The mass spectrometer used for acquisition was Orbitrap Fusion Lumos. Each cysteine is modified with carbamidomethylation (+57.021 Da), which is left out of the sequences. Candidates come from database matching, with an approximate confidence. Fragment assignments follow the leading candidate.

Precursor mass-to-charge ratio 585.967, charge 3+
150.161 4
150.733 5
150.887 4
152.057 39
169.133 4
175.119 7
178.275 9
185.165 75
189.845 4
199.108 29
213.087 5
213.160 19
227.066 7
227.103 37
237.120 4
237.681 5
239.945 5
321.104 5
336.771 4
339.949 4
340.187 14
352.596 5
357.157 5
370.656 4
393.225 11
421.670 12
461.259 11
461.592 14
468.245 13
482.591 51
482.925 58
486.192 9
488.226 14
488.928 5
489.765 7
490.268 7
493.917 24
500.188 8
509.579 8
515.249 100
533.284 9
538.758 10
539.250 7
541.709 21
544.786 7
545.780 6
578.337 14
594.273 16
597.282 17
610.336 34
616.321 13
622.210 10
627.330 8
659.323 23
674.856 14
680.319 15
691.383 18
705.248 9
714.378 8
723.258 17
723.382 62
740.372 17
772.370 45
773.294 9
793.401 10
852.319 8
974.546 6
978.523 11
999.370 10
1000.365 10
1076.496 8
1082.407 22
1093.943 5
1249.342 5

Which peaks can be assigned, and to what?
175.119 y1; 393.225 y3; 597.282 y5; 1076.496 y9; 659.323 y11²⁺; 772.370 y13²⁺; 515.249 y13³⁺; 213.160 b2; 533.284 y5-CH4SO; 680.319 y6-H3PO4; 793.401 y7-H3PO4; 978.523 y9-H3PO4; 489.765 y9-H3PO4²⁺; 594.273 y10-NH3²⁺; 610.336 y11-H3PO4²⁺; 627.330 y11-CH4SO²⁺; 674.856 y12-H3PO4²⁺; 723.382 y13-H3PO4²⁺; 740.372 y13-CH4SO²⁺; 185.165 a2; 340.187 int. LPE; 468.245 int. PELQ; 490.268 y9-H3PO4²⁺ M+1

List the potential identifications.
VLPELQGKLT[Phospho]GM[Oxidation]AFR
Assignment confidence: 0.99